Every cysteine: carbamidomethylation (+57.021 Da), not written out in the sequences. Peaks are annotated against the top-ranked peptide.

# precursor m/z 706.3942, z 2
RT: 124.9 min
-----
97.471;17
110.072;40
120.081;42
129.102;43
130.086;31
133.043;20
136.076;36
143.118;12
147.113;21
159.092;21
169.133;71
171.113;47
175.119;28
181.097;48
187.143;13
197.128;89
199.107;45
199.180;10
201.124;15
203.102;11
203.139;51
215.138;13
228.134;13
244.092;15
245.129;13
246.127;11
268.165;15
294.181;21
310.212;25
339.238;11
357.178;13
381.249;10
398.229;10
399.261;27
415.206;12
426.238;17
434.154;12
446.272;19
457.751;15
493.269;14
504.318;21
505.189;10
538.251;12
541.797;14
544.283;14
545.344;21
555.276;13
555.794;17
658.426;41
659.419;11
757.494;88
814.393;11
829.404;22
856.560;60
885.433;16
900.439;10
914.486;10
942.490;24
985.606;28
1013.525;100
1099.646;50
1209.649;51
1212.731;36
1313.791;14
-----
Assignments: y2 +LA 203.14; y4 +PV 399.26; b3 +KPI 339.24; b7 829.40; b7^2 415.21; b8 +I 942.49; b9 +A 1013.53; b10^2 +P 555.79; b11 +V 1209.65; y4-18 381.25; imm. C(cam) 133.04
Possible peptides:
#1 KPIGLCCIAPVLA - 0.99
Modifications: only the fixed ones
Formula: C63H110N16O16S2
Monoisotopic mass: 1410.7727 Da
Bond coverage: 6 of 12
Cleavage: one end was not made by the enzyme

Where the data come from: The sample originates from Mus musculus. Experimental condition: genotype: wild type. Digested with trypsin. Measured on Q Exactive Plus (HCD).